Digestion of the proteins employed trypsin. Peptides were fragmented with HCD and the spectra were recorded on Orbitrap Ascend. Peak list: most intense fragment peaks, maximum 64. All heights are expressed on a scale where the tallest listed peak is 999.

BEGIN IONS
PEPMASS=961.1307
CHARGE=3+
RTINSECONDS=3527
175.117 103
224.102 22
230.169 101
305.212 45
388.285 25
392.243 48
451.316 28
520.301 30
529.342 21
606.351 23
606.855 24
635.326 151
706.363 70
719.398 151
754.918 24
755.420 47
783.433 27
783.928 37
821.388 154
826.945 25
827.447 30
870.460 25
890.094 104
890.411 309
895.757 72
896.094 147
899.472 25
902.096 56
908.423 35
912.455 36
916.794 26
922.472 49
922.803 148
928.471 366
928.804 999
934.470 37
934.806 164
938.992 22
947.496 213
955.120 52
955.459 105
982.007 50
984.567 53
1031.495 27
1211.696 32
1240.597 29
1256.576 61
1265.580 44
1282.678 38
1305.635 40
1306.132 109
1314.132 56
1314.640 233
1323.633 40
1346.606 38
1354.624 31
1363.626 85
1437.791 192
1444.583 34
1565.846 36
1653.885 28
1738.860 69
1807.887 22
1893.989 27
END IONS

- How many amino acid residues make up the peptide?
  21 residues in total.

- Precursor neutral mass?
  It is 2880.370 Da, since (m/z − 1.00728) × 3 gives that value.

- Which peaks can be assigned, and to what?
  y(1) = 175.117, tag ion = 305.212, b(1) = 392.243, b(2) = 520.301, y(7)^2 = 606.351, y(7)^2+i = 606.855, b(3) = 635.326, b(4) = 706.363, y(9)^2 = 719.398, y(10)^2 = 754.918, y(11)^2 = 783.433, y(11)^2+i = 783.928, b(5) = 821.388, y(12)^2 = 826.945, y(12)^2+i = 827.447, y(13)^2 = 870.460, b(6)-98 = 890.411, precursor-98^3 = 928.471, precursor-98^3+i = 928.804, y(15)^2 = 947.496, precursor-18^3 = 955.120, precursor-17^3 = 955.459, y(16)-98^2 = 982.007, y(5) = 984.567, y(7) = 1211.696, b(12)-98 = 1346.606, y(9) = 1437.791, b(12) = 1444.583, y(11) = 1565.846, y(15) = 1893.989

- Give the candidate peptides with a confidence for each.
  [TMTpro]-SQDADS[Phospho]PGSSGAPENLTFK[TMTpro]ER
Confidence: 99%

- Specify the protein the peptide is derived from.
  Afadin (AFDN, P55196, Homo sapiens), residues 1774 to 1794.

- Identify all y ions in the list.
  y1, y5, y7, y9, y10, y11, y12, y13 and y15.

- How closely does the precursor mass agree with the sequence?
  The calculated m/z is 961.1335, so the error is -3.0 ppm.